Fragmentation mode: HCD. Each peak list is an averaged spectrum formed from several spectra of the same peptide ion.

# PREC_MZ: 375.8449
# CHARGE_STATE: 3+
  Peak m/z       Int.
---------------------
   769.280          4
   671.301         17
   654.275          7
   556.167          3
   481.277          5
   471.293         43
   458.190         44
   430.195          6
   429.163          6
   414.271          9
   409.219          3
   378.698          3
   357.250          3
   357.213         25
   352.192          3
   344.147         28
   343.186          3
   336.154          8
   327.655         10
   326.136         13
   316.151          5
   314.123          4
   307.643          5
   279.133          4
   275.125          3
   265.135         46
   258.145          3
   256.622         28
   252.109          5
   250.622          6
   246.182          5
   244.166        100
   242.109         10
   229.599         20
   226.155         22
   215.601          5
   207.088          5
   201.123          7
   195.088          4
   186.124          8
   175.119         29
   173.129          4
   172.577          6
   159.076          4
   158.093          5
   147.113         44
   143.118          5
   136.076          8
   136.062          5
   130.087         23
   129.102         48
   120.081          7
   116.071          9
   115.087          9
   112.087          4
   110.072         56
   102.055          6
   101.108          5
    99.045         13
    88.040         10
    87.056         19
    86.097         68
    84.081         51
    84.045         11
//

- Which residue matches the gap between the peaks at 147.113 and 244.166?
  Between the peaks lies a gap of 97.053, matching proline (P), for which the residue mass is 97.053.

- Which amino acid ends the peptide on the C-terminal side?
  Lysine (K).

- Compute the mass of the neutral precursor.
  Subtract 1.00728 from the m/z and multiply the result by 3: 1124.513 Da.

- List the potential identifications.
  - SHH[Phospho]NVGGLPK (confidence 0.99)

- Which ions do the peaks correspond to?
  84.08 imm(K-NH3), 86.10 imm(L/I), 87.06 imm(N), 101.11 imm(K), 110.07 imm(H), 129.10 y1-H2O, 130.09 y1-NH3, 147.11 y1, 207.09 b2-H2O, 226.16 y2-H2O, 244.17 y2, 343.19 p-H3PO4+++, 357.25 y3, 414.27 y4, 471.29 y5, 556.17 b4, 769.28 b7

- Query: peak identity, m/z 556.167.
  The signal at m/z 556.167 is annotated b4: the first 4 residues (SHHN), charge 1+.

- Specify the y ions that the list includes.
  y1, y2, y3, y4 and y5.

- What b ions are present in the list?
  b4 and b7.